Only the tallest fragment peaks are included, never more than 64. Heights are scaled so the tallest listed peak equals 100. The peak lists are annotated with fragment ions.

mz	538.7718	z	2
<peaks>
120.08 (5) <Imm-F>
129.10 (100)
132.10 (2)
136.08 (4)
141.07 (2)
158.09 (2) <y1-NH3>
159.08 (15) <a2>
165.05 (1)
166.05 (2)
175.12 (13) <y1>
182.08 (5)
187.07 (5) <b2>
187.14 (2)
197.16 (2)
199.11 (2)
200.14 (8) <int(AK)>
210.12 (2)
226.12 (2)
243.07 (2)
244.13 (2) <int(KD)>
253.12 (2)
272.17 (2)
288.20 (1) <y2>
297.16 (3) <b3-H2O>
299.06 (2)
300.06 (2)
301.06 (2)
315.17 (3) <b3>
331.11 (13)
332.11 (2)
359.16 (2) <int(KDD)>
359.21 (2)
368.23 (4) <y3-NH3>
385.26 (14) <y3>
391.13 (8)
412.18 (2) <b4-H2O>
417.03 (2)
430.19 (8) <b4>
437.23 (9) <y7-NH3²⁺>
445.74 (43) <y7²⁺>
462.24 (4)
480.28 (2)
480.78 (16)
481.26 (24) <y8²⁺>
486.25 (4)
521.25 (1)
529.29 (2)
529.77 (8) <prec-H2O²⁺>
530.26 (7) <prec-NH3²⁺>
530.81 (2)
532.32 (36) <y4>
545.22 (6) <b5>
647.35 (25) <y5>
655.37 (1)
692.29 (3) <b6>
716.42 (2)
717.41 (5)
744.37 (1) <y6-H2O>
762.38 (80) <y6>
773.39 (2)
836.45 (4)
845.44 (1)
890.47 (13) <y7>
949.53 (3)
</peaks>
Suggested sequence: DAKDDFPLR (very strong, 99%)
Modified residues: none; Chemical formula: C47H73N13O16; Error: -0.7 ppm; Intensity explained: 62%; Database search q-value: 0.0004; Residues whose order the peaks leave open: none

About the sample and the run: Taxonomy: Homo sapiens. Was there a digestion step? No, the peptides were measured without protease treatment. MS instrument: Q Exactive | fragmentation: HCD.